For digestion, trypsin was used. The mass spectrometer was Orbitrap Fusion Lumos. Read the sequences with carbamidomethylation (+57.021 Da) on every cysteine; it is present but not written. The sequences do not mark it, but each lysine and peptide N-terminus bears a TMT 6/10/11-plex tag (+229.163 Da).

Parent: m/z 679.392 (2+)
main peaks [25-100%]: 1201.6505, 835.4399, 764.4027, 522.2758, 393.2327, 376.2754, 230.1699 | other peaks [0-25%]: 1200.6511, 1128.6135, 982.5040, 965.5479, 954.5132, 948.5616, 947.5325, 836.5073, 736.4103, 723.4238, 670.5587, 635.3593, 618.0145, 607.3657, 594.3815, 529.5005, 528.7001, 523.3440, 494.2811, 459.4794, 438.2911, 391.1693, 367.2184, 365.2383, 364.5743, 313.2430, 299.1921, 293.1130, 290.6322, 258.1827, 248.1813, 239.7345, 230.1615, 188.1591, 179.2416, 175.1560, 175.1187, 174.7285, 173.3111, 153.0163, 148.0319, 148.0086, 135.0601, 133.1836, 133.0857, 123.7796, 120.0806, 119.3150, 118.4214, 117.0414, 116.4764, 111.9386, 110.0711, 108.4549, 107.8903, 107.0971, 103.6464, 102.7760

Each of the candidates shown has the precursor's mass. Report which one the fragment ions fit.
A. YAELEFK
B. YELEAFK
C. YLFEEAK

Candidate B. Matched b and y ions stand at 6 for A, 12 for B and 4 for C.

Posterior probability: 0.99
Fragment ions: 376.2754: y1, 523.3440: y2, 594.3815: y3, 723.4238: y4, 836.5073: y5, 965.5479: y6, 393.2327: b1, 522.2758: b2, 635.3593: b3, 764.4027: b4, 835.4399: b5, 982.5040: b6, 947.5325: y6-H2O, 365.2383: a1, 494.2811: a2, 607.3657: a3, 736.4103: a4, 954.5132: a6, 120.0806: imm. F, 230.1699: cleaved tag